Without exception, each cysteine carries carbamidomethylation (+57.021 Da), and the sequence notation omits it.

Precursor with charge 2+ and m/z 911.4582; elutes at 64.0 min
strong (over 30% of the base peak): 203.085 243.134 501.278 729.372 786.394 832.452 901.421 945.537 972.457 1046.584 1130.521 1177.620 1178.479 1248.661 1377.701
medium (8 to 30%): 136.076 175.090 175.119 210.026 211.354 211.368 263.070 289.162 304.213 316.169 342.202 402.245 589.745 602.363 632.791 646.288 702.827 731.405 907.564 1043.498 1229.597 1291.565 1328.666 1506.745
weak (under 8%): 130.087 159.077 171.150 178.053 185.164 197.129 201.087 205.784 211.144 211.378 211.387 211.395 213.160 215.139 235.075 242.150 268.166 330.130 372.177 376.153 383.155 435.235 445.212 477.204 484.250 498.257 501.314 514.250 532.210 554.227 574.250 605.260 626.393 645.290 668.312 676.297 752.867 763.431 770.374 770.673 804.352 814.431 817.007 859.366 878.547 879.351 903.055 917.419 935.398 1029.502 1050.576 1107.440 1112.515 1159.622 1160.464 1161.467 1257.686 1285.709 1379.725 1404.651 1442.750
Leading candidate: AMLEEAMTLTETVINR
Confidence in the match: 99%
Modifications: none | Chemical formula: C76H132N20O27S2 | Precursor error: +0.3 ppm | Bonds covered: 14 of 15 | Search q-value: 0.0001 | Protein match: Transcription antitermination protein NusB (nusB, P74395) | Residues: 85-100 | Species: Synechocystis sp. | Order not fixed by the main ion series: A1-M2
Annotation: 1046.58 [y9] | 1177.62 [y10] | 832.45 [y7] | 1248.66 [y11] | 972.46 [b9-H2O] | 203.09 [b2] | 1377.70 [y12] | 945.54 [y8] | 243.13 [int LE] | 602.36 [y5] | 1506.75 [y13] | 175.09 [a2] | 731.41 [y6] | 289.16 [y2] | 175.12 [y1] | 402.25 [y3] | 316.17 [b3] | 372.18 [int LEE] | 213.16 [int VI] | 215.14 [int TL] | 501.31 [y4] | 445.21 [b4] | 330.13 [int EEA] | 645.29 [b6] | 185.16 [int VI-CO] | 201.09 [int EA] | 859.37 [b8-H2O] | 1159.62 [y10-H2O] | 197.13 [int TL-H2O] | 574.25 [b5]

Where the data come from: Sample source (organism): Synechocystis sp. PCC 6803 substr. GT-I. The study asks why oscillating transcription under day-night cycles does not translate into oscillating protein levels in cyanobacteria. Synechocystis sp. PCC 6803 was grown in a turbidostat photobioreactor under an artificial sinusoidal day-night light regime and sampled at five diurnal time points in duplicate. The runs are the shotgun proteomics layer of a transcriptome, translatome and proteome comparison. The peptides result from digestion with trypsin. Acquired on Q Exactive HF with HCD.